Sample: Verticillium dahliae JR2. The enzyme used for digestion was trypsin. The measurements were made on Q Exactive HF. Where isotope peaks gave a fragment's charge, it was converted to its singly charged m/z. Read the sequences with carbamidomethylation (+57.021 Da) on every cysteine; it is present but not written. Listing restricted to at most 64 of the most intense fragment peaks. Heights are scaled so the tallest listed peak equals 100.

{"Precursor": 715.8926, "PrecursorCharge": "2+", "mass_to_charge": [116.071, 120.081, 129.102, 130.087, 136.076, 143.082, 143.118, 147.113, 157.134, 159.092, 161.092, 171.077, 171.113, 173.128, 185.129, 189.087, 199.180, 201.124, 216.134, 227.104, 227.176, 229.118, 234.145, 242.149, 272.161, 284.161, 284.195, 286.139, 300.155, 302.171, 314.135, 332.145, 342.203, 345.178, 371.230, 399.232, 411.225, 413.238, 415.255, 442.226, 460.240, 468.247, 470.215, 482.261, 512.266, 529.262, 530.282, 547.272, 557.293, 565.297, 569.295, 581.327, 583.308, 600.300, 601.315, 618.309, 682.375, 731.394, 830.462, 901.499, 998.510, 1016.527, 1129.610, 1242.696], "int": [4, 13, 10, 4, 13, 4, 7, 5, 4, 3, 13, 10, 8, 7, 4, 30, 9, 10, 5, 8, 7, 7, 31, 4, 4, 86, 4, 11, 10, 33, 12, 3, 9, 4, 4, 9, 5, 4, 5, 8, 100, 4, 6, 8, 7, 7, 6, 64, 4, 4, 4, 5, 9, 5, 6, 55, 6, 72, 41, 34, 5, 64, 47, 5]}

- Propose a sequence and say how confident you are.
  - TSILDAVLASPESK - 99%

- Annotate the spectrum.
    147.113 y1+
  234.145 y2+
  460.240 y4+
  547.272 y5+
  618.309 y6+
  731.394 y7+
  830.462 y8+
  901.499 y9+
  1016.527 y10+
  1129.610 y11+
  1242.696 y12+
  189.087 b2+
  302.171 b3+
  415.255 b4+
  530.282 b5+
  601.315 b6+
  129.102 y1-H2O+
  130.087 y1-NH3+
  216.134 y2-H2O+
  345.178 y3-H2O+
  442.226 y4-H2O+
  529.262 y5-H2O+
  600.300 y6-H2O+
  998.510 y10-H2O+
  171.077 b2-H2O+
  284.161 b3-H2O+
  583.308 b6-H2O+
  682.375 b7-H2O+
  161.092 a2+
  143.118 internal AV-CO
  157.134 internal LA-CO
  171.113 internal AV
  173.128 internal SI-CO
  185.129 internal LA
  199.180 internal IL-CO
  201.124 internal SI
  227.104 internal PE
  227.176 internal IL
  229.118 internal LD
  272.161 internal LAS
  284.195 internal AVL
  286.139 internal DAV
  300.155 internal LDA
  314.135 internal SPE
  342.203 internal ILD
  371.230 internal VLAS
  413.238 internal ILDA

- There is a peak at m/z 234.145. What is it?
  Peak at m/z 234.145, assigned y2+: the last 2 residues (SK), charge 1+.

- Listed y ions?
  y1, y2, y4, y5, y6, y7, y8, y9, y10, y11 and y12.